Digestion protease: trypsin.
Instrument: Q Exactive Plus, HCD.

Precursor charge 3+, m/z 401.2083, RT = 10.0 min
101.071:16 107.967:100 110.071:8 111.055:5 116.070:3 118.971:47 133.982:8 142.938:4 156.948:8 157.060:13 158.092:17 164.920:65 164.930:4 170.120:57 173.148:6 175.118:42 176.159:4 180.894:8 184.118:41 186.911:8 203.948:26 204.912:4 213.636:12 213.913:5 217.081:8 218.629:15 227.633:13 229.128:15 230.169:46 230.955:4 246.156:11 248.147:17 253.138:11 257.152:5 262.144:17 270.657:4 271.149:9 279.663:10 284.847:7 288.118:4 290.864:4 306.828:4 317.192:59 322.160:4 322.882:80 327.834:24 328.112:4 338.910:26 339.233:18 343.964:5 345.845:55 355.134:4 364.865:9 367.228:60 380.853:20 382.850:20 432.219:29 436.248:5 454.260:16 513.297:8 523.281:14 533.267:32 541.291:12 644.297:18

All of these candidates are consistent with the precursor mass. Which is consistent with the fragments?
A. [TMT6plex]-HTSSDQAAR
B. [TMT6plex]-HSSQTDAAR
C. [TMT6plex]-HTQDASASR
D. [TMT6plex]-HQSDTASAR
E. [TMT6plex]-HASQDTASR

Selected: B, [TMT6plex]-HSSQTDAAR.

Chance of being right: 0.99
Assignments: 367.228 [b1], 317.192 [y3], 230.169 [intact tag], 175.118 [y1], 184.118 [b1²⁺], 533.267 [y5], 432.219 [y4], 339.233 [a1], 644.297 [y6-NH3], 262.144 [b3-H2O²⁺], 158.092 [y1-NH3], 454.260 [b2], 101.071 [imm. Q], 218.629 [b2-H2O²⁺], 229.128 [y2-NH3], 523.281 [b3-H2O], 227.633 [b2²⁺], 541.291 [b3], 246.156 [y2], 271.149 [b3²⁺], 513.297 [a3], 110.071 [imm. H], 436.248 [b2-H2O], 322.160 [y6-H2O²⁺], 288.118 [internal TDA]